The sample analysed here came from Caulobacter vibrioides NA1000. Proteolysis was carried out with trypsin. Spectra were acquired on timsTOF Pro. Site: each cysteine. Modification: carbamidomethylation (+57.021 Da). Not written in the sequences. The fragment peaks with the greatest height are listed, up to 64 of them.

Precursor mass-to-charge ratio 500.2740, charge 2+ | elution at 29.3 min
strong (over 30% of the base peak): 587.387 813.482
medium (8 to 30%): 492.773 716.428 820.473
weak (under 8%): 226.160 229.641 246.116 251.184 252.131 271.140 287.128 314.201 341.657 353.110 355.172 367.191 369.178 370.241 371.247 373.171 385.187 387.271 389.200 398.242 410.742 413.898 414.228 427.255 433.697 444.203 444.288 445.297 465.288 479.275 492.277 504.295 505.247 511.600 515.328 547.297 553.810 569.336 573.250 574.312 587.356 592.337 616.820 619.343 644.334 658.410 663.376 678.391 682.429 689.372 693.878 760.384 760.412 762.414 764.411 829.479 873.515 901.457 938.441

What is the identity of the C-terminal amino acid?
It is arginine (R).

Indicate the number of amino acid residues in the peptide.
Its length is 9 residues.

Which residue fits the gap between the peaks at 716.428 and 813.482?
The gap is 97.054, which matches proline (P), residue mass 97.053.

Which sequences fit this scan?
GEPESLLVR (good)

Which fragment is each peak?
387.271 = y3, 587.387 = y5, 716.428 = y6, 813.482 = y7, 370.241 = y3-NH3, 398.242 = y7-H2O++

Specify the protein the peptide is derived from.
4-diphosphocytidyl-2-C-methyl-D-erythritol kinase (ispE, B8H510), residues 242 to 250.

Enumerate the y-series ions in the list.
y3, y5, y6 and y7.